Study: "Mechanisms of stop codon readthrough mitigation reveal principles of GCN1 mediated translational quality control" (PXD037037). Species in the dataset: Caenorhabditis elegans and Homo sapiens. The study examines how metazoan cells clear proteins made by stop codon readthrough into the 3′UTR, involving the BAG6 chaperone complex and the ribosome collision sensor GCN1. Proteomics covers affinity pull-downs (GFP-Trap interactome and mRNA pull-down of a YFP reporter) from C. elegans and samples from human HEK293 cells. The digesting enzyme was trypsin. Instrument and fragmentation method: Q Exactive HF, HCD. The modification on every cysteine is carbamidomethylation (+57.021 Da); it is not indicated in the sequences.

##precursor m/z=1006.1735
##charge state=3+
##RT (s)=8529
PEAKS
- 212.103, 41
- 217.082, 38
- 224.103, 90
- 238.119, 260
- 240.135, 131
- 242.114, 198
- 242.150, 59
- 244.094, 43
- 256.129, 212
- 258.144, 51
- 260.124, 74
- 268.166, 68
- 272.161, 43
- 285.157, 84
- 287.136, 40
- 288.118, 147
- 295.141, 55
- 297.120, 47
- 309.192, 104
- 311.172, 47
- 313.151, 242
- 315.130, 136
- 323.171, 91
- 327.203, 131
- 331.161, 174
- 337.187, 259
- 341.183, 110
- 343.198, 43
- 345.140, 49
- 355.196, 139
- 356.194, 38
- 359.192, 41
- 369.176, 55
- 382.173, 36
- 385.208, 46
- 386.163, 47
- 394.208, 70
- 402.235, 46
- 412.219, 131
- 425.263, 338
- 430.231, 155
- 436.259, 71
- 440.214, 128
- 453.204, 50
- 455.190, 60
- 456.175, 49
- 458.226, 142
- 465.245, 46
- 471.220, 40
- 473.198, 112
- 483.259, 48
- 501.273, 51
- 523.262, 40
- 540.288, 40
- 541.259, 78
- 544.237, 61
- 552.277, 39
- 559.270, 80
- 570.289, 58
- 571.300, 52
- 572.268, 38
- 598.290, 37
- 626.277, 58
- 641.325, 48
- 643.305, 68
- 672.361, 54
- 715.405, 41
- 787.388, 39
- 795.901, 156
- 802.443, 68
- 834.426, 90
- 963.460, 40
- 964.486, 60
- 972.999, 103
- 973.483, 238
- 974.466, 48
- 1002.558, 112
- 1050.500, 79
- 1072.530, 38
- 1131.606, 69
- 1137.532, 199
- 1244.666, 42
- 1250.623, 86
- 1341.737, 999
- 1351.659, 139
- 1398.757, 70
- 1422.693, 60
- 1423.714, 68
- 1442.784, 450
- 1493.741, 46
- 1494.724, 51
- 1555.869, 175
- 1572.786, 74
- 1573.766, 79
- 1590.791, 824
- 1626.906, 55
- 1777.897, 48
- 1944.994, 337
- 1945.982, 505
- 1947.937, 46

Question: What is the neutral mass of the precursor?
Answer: Evaluating 3 × (m/z − 1.00728) gives 3015.499 Da.

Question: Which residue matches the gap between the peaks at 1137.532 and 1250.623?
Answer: Difference 113.091, in line with leucine or isoleucine (L/I) (residue mass 113.084).

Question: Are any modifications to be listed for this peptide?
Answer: No, there is none to report.

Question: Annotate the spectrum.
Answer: internal-PAS-H2O at 238.12 | internal-PAA at 240.14 | b3-H2O at 242.11 | internal-AVA at 242.15 | internal-PAS at 256.13 | internal-VAS at 258.14 | b3 at 260.12 | internal-AVP at 268.17 | internal-TAV at 272.16 | internal-NAV at 285.16 | internal-SAE at 288.12 | internal-AEN-H2O at 297.12 | b4-H2O at 313.15 | internal-AEN at 315.13 | b4 at 331.16 | internal-PAAT at 341.18 | internal-TAVA at 343.20 | internal-VPAS at 355.20 | internal-STAV at 359.19 | a5 at 402.24 | b5-H2O at 412.22 | y3 at 425.26 | b5 at 430.23 | b6-H2O at 483.26 | b6 at 501.27 | y4-NH3 at 523.26 | y4 at 540.29 | b7-H2O at 570.29 | b8-H2O at 641.33 | y14-NH3^2 at 787.39 | y14^2 at 795.90 | y6 at 834.43 | y7 at 963.46 | y18-NH3^2 at 964.49 | y18^2 at 973.00 | y8 at 1050.50 | b12 at 1072.53 | y9 at 1137.53 | y10 at 1250.62 | y11 at 1351.66 | y12 at 1422.69 | y13 at 1493.74 | y14-H2O at 1572.79 | y14-NH3 at 1573.77 | y14 at 1590.79 | y18 at 1944.99 | y18 iso1 at 1945.98

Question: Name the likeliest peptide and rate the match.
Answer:
- ASTAVASAENAVPASVPAATLSSEFFDHIR, confident

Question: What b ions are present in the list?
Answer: b3, b4, b5, b6 and b12.

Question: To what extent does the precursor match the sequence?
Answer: The mass error is +1.6 ppm, as the calculated m/z is 1006.1719.